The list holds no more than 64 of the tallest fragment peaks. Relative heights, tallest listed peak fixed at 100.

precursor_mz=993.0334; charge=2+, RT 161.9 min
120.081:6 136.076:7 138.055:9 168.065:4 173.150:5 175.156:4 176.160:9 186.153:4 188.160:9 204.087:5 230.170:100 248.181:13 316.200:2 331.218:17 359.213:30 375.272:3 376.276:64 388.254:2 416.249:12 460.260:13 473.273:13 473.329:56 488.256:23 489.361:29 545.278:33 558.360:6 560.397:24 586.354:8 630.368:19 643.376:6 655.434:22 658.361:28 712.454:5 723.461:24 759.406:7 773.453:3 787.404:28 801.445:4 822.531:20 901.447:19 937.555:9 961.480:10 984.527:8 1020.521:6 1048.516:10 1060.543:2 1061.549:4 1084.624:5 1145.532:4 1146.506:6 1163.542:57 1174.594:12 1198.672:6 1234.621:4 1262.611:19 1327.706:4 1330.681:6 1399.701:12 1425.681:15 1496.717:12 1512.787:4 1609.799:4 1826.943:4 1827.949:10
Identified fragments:
* 120.081 = immonium F
* 136.076 = immonium Y
* 230.170 = cleaved tag
* 331.218 = a1+
* 359.213 = b1+
* 376.276 = y1+
* 460.260 = a2+
* 488.256 = b2+
* 489.361 = y2+
* 545.278 = b3+
* 560.397 = y3+
* 630.368 = a4+
* 658.361 = b4+
* 723.461 = y4+
* 759.406 = a5+
* 787.404 = b5+
* 822.531 = y5+
* 901.447 = b6+
* 937.555 = y6+
* 984.527 = parent-NH3++
* 1020.521 = a7+
* 1048.516 = b7+
* 1084.624 = y7+
* 1145.532 = b8-H2O+
* 1146.506 = b8-NH3+
* 1163.542 = b8+
* 1198.672 = y8+
* 1234.621 = a9+
* 1262.611 = b9+
* 1327.706 = y9+
* 1425.681 = b10+
* 1496.717 = b11+
* 1609.799 = b12+
Match: (+229.16)-EEGIENFDVYAIK(+229.16) [almost certain]
Modified residues: a TMT 6/10/11-plex tag on the N-terminus and a TMT 6/10/11-plex tag on K13; Calculated mass: 1984.0559 Da; Precursor error: -1.8 ppm; Bond coverage: 12 of 12; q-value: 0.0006; Species: Homo sapiens; Residues whose order the peaks leave open: none

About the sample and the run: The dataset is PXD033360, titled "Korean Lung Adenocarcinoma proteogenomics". The biological material was derived from Homo sapiens. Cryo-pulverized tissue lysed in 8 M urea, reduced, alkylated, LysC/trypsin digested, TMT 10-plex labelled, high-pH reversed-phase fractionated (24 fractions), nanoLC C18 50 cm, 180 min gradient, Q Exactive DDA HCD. Sample details: material: lung tissue; clinical group: never-smoker lung adenocarcinoma without EGFR or ALK alteration; extract: tryptic peptides, high-pH reversed-phase fraction, global proteome; fraction: 1. Enzymatic digestion was performed using trypsin. Fragmentation was carried out by HCD, with Q Exactive as the instrument.